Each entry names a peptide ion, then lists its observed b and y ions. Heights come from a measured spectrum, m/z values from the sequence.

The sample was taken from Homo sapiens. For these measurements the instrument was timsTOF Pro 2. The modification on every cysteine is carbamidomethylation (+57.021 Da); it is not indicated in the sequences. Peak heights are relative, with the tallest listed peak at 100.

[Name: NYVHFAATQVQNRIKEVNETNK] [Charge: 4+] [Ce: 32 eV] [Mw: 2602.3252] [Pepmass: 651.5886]
picco 417.204: 100 y7²⁺
picco 900.982: 100 y15²⁺
picco 352.682: 95 y6²⁺
picco 615.844: 94 y10²⁺
picco 786.429: 94 y13²⁺
picco 452.719: 88 b8²⁺
picco 736.894: 86 y12²⁺
picco 850.458: 85 y14²⁺
picco 516.749: 81 b9²⁺
picco 1045.553: 79 y18²⁺
picco 803.383: 73 b7
picco 732.346: 70 b6
picco 704.357: 69 y6
picco 1131.558: 67 b10
picco 605.289: 65 y5
picco 661.309: 64 b5
picco 362.203: 62 y3
picco 833.400: 62 y7
picco 936.500: 62 y16²⁺
picco 514.241: 59 b4
picco 278.114: 57 b2
picco 765.384: 56 b13²⁺
picco 972.019: 56 y17²⁺
picco 377.182: 54 b3
picco 904.431: 43 b8
picco 961.495: 34 y8
picco 672.865: 20 y11²⁺
picco 481.251: 15 y8²⁺
picco 1032.490: 14 b9

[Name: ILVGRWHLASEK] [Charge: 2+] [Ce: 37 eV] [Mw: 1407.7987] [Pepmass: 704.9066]
picco 227.175: 100 b2
picco 326.244: 99 b3
picco 1295.722: 66 y11
picco 1182.638: 56 y10
picco 1083.569: 48 y9
picco 383.265: 46 b4
picco 539.366: 36 b5
picco 870.447: 35 y7
picco 1026.548: 32 y8
picco 684.367: 23 y6

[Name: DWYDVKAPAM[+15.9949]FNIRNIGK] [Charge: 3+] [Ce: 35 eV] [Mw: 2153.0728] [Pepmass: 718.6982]
picco 738.411: 100 y13²⁺
picco 302.114: 67 b2
picco 845.459: 40 y15²⁺
picco 638.845: 36 y11²⁺
picco 926.991: 36 y16²⁺
picco 580.204: 30 b4
picco 878.404: 29 b7
picco 961.558: 29 y8
picco 1004.491: 26 b17²⁺
picco 465.177: 26 b3
picco 975.457: 24 b8
picco 431.261: 24 y4
picco 814.489: 22 y7
picco 1340.598: 21 b11
picco 674.364: 19 y12²⁺
picco 1276.683: 19 y11
picco 1347.720: 18 y12
picco 587.362: 15 y5
picco 787.945: 12 y14²⁺
picco 679.272: 10 b5
picco 1046.494: 8 b9

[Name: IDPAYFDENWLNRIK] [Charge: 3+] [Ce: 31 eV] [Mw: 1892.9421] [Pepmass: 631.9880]
picco 833.423: 100 y13²⁺
picco 560.271: 44 b5
picco 784.896: 41 y12²⁺
picco 749.378: 35 y11²⁺
picco 643.425: 33 y5
picco 817.884: 32 b13²⁺
picco 890.936: 30 y14²⁺
picco 1497.749: 19 y11
picco 829.504: 9 y6
picco 1334.685: 8 y10
picco 1634.760: 3 b13

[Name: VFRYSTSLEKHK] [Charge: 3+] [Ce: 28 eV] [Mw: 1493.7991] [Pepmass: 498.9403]
picco 541.309: 100 y4
picco 698.373: 67 y11²⁺
picco 654.393: 64 y5
picco 653.341: 64 b5
picco 284.172: 60 y2
picco 421.214: 49 b7²⁺
picco 624.838: 47 y10²⁺
picco 841.420: 38 b7
picco 412.267: 38 y3
picco 674.854: 36 b11²⁺
picco 741.425: 34 y6
picco 754.388: 32 b6
picco 1211.642: 31 b10
picco 403.245: 30 b3
picco 566.309: 25 b4
picco 929.505: 24 y8
picco 842.473: 16 y7
picco 954.504: 16 b8
picco 1083.547: 7 b9

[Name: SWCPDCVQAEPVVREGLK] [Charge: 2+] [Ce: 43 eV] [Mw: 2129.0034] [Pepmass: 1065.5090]
picco 434.149: 100 b3
picco 317.218: 90 y3
picco 701.430: 77 y6
picco 1026.594: 48 y9
picco 1696.869: 45 y15

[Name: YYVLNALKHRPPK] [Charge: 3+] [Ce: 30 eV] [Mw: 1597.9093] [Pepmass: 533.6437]
picco 636.899: 100 y11²⁺
picco 587.364: 93 y10²⁺
picco 718.430: 66 y12²⁺
picco 244.166: 52 y2
picco 634.378: 47 y5
picco 426.202: 36 b3
picco 497.319: 36 y4
picco 438.282: 33 y7²⁺
picco 530.822: 28 y9²⁺
picco 762.473: 27 y6
picco 875.557: 26 y7
picco 678.383: 25 b11²⁺
picco 539.286: 24 b4
picco 946.594: 23 y8
picco 341.218: 22 y3
picco 327.134: 20 b2
picco 1060.637: 19 y9
picco 724.366: 18 b6
picco 1173.721: 15 y10
picco 837.451: 12 b7

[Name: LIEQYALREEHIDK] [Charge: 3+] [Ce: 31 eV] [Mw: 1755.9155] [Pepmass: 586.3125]
picco 765.881: 100 y12²⁺
picco 822.423: 64 y13²⁺
picco 555.799: 56 y9²⁺
picco 701.360: 51 y11²⁺
picco 262.140: 37 y2
picco 637.330: 35 y10²⁺
picco 375.224: 34 y3
picco 691.857: 24 b11²⁺
picco 512.283: 24 y4
picco 718.377: 24 b6
picco 484.277: 24 b4
picco 641.325: 24 y5
picco 520.280: 24 y8²⁺
picco 227.175: 20 b2
picco 494.285: 17 b8²⁺
picco 647.340: 15 b5
picco 1110.590: 15 y9
picco 926.469: 13 y7
picco 1273.654: 12 y10
picco 805.912: 11 b13²⁺

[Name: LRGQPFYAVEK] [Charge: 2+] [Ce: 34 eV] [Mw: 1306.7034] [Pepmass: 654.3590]
picco 862.457: 100 b7
picco 1032.562: 82 b9
picco 1161.605: 76 b10
picco 455.272: 52 b4
picco 446.261: 49 y4
picco 276.155: 40 y2
picco 853.445: 40 y7
picco 375.224: 39 y3
picco 609.324: 35 y5
picco 699.394: 31 b6
picco 1038.526: 31 y9
picco 933.494: 16 b8